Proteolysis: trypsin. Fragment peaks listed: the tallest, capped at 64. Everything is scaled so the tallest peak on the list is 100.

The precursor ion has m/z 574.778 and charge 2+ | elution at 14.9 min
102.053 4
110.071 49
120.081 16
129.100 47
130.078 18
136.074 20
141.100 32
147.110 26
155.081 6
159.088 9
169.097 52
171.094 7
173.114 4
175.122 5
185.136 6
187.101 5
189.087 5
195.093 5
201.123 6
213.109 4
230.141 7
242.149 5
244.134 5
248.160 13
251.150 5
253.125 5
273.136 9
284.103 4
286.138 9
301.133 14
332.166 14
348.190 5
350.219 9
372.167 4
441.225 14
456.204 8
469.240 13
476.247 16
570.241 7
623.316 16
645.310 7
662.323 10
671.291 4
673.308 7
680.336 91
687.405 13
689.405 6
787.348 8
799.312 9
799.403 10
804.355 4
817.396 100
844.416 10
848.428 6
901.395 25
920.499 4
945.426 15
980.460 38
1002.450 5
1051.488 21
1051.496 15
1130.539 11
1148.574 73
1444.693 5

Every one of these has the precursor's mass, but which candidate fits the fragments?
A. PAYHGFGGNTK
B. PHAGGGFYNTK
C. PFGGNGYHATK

Answer: A (PAYHGFGGNTK).

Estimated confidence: 99%
Peak identities: 817.396 y8+ | 680.336 y7+ | 169.097 b2+ | 110.071 imm. H | 980.460 y9+ | 141.100 a2+ | 147.110 y1+ | 901.395 b9+ | 136.074 imm. Y | 623.316 y6+ | 120.081 imm. F | 476.247 y5+ | 1051.496 y10+ | 248.160 y2+ | 662.323 y7-H2O+ | 787.348 b8+ | 673.308 b6+ | 1002.450 b10+ | 372.167 int AYH